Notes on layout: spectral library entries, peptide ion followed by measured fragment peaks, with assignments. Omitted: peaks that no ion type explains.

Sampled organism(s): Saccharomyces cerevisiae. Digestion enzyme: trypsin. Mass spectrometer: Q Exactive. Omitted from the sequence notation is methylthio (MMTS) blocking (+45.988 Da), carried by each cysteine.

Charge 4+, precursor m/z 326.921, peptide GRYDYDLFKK
112.087 5% imm. R-NH3
120.081 18% imm. F
129.102 34% y1-H2O
130.086 7% y1-NH3
136.075 100% imm. Y
147.112 12% y1
197.102 38% b2-NH3
201.122 12% int DL-CO
214.129 36% b2
229.117 4% int DL
251.101 17% int YD-CO
257.196 1% y2-H2O
268.183 5% y4 2+
275.206 7% y2
276.170 11% int FK
279.097 8% int YD
349.197 7% a3
377.191 8% b3
394.124 1% int DYD
407.227 3% y6 2+
422.274 13% y3
435.197 3% int RYD
492.218 10% b4
535.359 9% y4
650.385 14% y5
Confidence: 0.99

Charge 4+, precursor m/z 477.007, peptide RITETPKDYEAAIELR
136.075 32% imm. Y
158.092 11% y1-NH3
175.119 36% y1
215.138 13% int IT
226.155 11% int PK
243.133 13% int IE
251.102 21% int DY-CO
265.668 10% y4 2+
271.174 11% y2-NH3
279.098 8% int DY
288.202 69% y2
399.234 16% y3-H2O
417.244 100% y3
462.249 10% b8-H2O 2+
471.255 19% b8 2+
500.281 33% b4
530.329 84% y4
552.784 11% b9 2+
573.333 9% a5
583.318 7% b5-H2O
601.330 73% b5
617.306 10% b10 2+
633.286 10% int PKDYE
652.826 8% b11 2+
672.400 15% y6
704.323 10% int PKDYEA
941.509 11% b8
Confidence: 0.99

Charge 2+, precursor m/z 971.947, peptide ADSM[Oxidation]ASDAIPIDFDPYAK
218.149 12% y2
235.074 5% int SM[Oxidation]
256.091 8% b3-H2O
261.123 3% int PY
274.102 7% b3
306.111 6% int SM[Oxidation]A
326.169 3% int PID
332.158 3% int PYA
350.102 2% int DSM[Oxidation]
381.212 3% y3
403.126 9% b4-H2O
421.137 9% b4
478.264 75% y4
492.175 10% b5
561.190 6% b6-H2O
579.206 3% b6
588.263 18% int PIDFD
593.287 7% y5
676.222 3% b7-H2O
694.231 6% b7
701.268 6% b8-CH4SO
740.359 8% y6
747.258 7% b8-H2O
765.267 10% b8
814.357 2% b9-CH4SO
855.386 8% y7
860.342 3% b9-H2O
878.350 3% b9
1047.511 5% y9-H2O
1065.521 100% y9
1178.612 9% y10
1249.643 6% y11
1364.667 5% y12
1451.707 8% y13
1522.724 2% y14
Confidence: 0.90

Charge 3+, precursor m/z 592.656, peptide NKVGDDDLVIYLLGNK
129.102 72% y1-H2O
130.086 13% y1-NH3
136.075 83% imm. Y
147.112 25% y1
226.117 11% b2-NH3
249.122 8% b5-NH3 2+
249.159 48% int IY-CO
261.155 31% y2
277.154 29% int IY
301.149 7% y3-NH3
318.175 58% y3
342.214 10% b3
390.237 24% int IYL
431.260 70% y4
544.344 55% y5
707.406 100% y6
744.308 59% b7
820.487 74% y7
857.394 80% b8
956.473 54% b9
1069.552 12% b10
Confidence: 0.99

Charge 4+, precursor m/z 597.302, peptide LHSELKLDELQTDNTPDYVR
175.118 14% y1
185.092 3% int PD-CO
201.123 2% int LD-CO
213.086 6% int PD
216.097 4% int NT
217.081 7% int SE
223.155 10% a2
229.118 4% int LD
242.149 3% int LQ
245.076 7% int DE
251.149 42% b2
274.186 5% y2
325.167 26% y5 2+
331.122 5% int TDN
338.180 4% b3
358.160 5% int LDE
371.192 4% int ELQ
376.150 5% int PDY
437.249 32% y3
467.222 7% b4
524.276 2% b9-H2O 2+
533.283 6% b9 2+
552.273 26% y4
580.307 11% b5
589.823 4% b10 2+
632.306 4% y5-NH3
649.328 100% y5
653.849 3% b11 2+
750.374 4% y6
761.887 4% b13 2+
846.400 6% y7-H2O
864.418 8% y7
936.514 2% b8
961.437 2% y8-H2O
1062.485 2% y9-H2O
1065.551 5% b9
1178.641 4% b10
Confidence: 0.99